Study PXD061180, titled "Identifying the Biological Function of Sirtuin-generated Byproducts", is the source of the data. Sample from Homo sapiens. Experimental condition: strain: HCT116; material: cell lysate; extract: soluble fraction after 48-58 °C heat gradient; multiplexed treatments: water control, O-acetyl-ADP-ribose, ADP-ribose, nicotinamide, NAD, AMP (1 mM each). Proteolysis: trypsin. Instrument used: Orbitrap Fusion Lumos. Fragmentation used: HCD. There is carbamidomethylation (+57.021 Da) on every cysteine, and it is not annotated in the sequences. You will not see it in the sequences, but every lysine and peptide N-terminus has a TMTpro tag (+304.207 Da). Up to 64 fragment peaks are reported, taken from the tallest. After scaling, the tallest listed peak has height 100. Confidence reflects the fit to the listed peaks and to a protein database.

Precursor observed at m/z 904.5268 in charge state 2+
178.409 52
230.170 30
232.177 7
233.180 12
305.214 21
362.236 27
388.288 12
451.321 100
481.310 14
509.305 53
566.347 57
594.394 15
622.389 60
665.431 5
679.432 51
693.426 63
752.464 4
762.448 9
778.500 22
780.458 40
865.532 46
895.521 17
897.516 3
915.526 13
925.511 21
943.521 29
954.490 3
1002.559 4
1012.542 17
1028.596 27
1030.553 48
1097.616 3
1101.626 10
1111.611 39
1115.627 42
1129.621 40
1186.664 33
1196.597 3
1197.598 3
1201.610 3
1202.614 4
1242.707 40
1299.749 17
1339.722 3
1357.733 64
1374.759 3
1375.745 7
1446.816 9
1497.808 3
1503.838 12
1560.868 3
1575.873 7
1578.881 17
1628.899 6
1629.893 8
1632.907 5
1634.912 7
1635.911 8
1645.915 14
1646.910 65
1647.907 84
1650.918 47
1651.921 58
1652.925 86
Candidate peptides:
* GFLASYSVIDK	almost certain
Modifications: only the fixed ones | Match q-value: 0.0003 | Residues the ladder does not order: none
Annotation:
- tag ion, 305.214
- b1, 362.236
- y1, 451.321
- a2, 481.310
- b2, 509.305
- y2, 566.347
- a3, 594.394
- b3, 622.389
- a4, 665.431
- y3, 679.432
- b4, 693.426
- a5, 752.464
- b5-H2O, 762.448
- y4, 778.500
- b5, 780.458
- y5, 865.532
- p-H2O²⁺, 895.521
- a6, 915.526
- b6-H2O, 925.511
- b6, 943.521
- a7, 1002.559
- b7-H2O, 1012.542
- y6, 1028.596
- b7, 1030.553
- y7-H2O, 1097.616
- a8, 1101.626
- b8-H2O, 1111.611
- y7, 1115.627
- b8, 1129.621
- y8, 1186.664
- b9, 1242.707
- y9, 1299.749
- b10-H2O, 1339.722
- b10, 1357.733
- y10, 1446.816